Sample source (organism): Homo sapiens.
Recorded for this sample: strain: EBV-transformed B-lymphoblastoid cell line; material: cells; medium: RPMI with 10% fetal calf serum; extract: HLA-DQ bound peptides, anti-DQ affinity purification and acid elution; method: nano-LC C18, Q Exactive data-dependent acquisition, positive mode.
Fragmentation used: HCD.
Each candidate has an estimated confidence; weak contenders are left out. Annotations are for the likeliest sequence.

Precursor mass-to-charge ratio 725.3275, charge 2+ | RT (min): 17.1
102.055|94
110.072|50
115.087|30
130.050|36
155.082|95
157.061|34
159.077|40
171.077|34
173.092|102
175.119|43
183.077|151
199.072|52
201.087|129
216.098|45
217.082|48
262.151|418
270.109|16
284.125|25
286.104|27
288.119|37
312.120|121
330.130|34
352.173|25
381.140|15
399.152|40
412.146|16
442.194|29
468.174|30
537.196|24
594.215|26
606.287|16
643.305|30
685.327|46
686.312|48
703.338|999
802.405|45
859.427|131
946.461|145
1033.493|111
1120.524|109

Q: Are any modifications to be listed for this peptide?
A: Modifications to report: none.

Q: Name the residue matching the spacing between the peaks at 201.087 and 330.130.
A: The spacing comes out at 129.043. That corresponds to glutamate (E), residue mass 129.043.

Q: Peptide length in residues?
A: Its length is 15 residues.

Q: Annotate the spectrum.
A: 102.06 (a1+), 155.08 (PG internal), 159.08 (GT internal), 173.09 (a2+), 175.12 (y1+), 183.08 (b2-H2O+), 199.07 (ES-H2O internal), 201.09 (b2+), 217.08 (ES internal), 262.15 (y2+), 270.11 (AES-H2O internal), 288.12 (AES internal), 312.12 (b3-H2O+), 330.13 (b3+), 352.17 (y7++), 399.15 (b4-H2O+), 442.19 (PGTAD internal), 606.29 (y6+), 685.33 (y7-H2O+), 686.31 (y7-NH3+), 703.34 (y7+), 802.41 (y8+), 859.43 (y9+), 946.46 (y10+), 1033.49 (y11+), 1120.52 (y12+)

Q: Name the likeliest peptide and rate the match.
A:
1) EAESSSGVPGTADSR (prob. 0.99)

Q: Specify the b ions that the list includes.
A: b2 and b3.

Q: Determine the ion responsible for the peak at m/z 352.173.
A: The peak at m/z 352.173 is assigned to y7++, which represents the last 7 residues (PGTADSR), charge 2+.

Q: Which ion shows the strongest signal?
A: The signal at m/z 703.338 is annotated y7+: the last 7 residues (PGTADSR), charge 1+.

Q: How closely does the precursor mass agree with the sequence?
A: The calculated m/z comes out at 725.3262, for an error of +1.7 ppm.